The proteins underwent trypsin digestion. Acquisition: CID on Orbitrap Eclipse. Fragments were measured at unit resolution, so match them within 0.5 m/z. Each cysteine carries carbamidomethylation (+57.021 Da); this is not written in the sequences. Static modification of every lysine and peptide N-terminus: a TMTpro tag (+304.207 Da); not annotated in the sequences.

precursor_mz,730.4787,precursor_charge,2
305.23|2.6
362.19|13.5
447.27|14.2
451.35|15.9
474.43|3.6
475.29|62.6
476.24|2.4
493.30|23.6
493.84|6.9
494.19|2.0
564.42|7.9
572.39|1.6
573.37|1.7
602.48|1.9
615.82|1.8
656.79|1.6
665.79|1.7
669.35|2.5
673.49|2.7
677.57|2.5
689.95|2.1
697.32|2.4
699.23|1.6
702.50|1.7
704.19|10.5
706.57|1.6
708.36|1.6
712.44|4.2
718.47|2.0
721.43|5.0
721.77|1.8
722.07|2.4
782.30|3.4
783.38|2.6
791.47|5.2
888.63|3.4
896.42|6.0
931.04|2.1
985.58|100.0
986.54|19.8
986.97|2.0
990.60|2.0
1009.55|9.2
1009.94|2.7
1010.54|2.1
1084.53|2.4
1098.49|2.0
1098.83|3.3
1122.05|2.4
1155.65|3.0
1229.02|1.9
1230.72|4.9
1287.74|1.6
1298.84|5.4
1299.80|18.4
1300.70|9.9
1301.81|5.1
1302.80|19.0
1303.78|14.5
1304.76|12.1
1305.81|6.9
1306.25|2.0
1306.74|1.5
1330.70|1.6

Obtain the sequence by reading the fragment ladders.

The precursor appears at m/z 730.4787 with charge 2+; its neutral mass is 1458.943 Da.

y ladder (C-terminus first), start = water + proton (19.018):
y1 451.35: +432.33 = K(+304.21)
y2 564.42: +113.07 = L/I
y3 677.57: +113.15 = L/I
y4 791.47: +113.90 = N
y5 888.63: +97.16 = P
y6 985.58: +96.95 = P
Last y ion to MH+: 474.37 = possibly A + V, or G + L/I, after taking off the terminal +304.21

b ladder, read from the N-terminal end, beginning with a proton (1.007):
b1 362.19: +361.18 = G with the terminal +304.21
b2 475.29: +113.10 = L/I
b4 669.35: +194.06 = possibly G + H, or P + P
b5 783.38: +114.03 = N
b6 896.42: +113.04 = L/I
b7 1009.55: +113.13 = L/I
How far from the last b ion to MH+ minus water? 432.39 = K(+304.21)

It matches GLPPNLLK, which is 1458.942 Da by calculation. Note that the steps do not separate L from I.

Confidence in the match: near certain, 99%
Peak annotations: y1 +K = 451.35, y2 +L = 564.42, y3 +L = 677.57, y4 +N = 791.47, y5 +P = 888.63, y6 +P = 985.58, y6^2 = 493.30, b1 +G = 362.19, b2 +L = 475.29, b4 +PP = 669.35, b5 +N = 783.38, b6 +L = 896.42, b7 +L = 1009.55, a2 = 447.27, precursor-H2O^2 = 721.43, b2 isotope = 476.24, y6 isotope = 986.54